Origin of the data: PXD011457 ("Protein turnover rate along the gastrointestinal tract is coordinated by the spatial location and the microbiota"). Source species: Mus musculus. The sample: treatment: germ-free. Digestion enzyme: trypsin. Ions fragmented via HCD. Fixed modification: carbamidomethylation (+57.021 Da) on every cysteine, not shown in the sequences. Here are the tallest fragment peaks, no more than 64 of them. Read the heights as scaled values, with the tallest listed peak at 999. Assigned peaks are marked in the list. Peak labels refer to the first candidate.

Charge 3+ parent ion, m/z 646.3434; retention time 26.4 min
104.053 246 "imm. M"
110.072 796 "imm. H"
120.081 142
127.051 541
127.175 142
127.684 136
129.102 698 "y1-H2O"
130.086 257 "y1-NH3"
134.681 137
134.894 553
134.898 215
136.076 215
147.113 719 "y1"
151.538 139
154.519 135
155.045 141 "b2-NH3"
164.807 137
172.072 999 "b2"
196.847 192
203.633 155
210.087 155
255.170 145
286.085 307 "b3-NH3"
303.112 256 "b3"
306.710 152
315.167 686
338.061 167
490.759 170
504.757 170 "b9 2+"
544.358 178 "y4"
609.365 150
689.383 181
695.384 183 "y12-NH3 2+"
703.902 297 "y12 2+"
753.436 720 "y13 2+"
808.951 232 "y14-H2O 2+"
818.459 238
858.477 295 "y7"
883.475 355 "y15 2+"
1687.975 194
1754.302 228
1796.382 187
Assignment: GNMEVARIHAENAIRQK
Match probability: 99%
Bond coverage: 8 of 16
Precursor neutral mass: 1936.008 Da
Order not fixed by the main ion series: G1-N2, A6-H9, E11-A13, I14-Q16